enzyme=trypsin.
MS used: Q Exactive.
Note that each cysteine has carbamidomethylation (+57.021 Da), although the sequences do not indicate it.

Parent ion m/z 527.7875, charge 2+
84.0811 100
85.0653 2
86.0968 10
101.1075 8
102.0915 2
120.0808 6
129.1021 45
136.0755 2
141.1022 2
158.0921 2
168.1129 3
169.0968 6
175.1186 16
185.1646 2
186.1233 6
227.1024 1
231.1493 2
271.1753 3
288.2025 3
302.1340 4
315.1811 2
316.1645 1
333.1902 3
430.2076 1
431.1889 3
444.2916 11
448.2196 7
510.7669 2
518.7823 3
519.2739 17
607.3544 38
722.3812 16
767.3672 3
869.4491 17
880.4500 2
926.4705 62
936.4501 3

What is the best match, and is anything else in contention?
KGFDYGVIR, firm

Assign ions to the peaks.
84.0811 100 immonium K-NH3
85.0653 2 ?
86.0968 10 immonium L/I
101.1075 8 a1+
102.0915 2 ?
120.0808 6 immonium F
129.1021 45 ?
136.0755 2 immonium Y
141.1022 2 ?
158.0921 2 y1-NH3+
168.1129 3 b2-H2O+
169.0968 6 b2-NH3+
175.1186 16 y1+
185.1646 2 ?
186.1233 6 b2+
227.1024 1 ?
231.1493 2 ?
271.1753 3 y2-NH3+
288.2025 3 y2+
302.1340 4 ?
315.1811 2 b3-H2O+
316.1645 1 b3-NH3+
333.1902 3 b3+
430.2076 1 b4-H2O+
431.1889 3 b4-NH3+
444.2916 11 y4+
448.2196 7 b4+
510.7669 2 ?
518.7823 3 precursor-H2O++
519.2739 17 precursor-NH3++
607.3544 38 y5+
722.3812 16 y6+
767.3672 3 b7+
869.4491 17 y7+
880.4500 2 b8+
926.4705 62 y8+
936.4501 3 ?

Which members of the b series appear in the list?
b2, b3, b4, b7 and b8.

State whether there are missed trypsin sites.
1; cleavage was missed after K1.

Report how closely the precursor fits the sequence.
By calculation the m/z is 527.7876, which means an error of -0.3 ppm.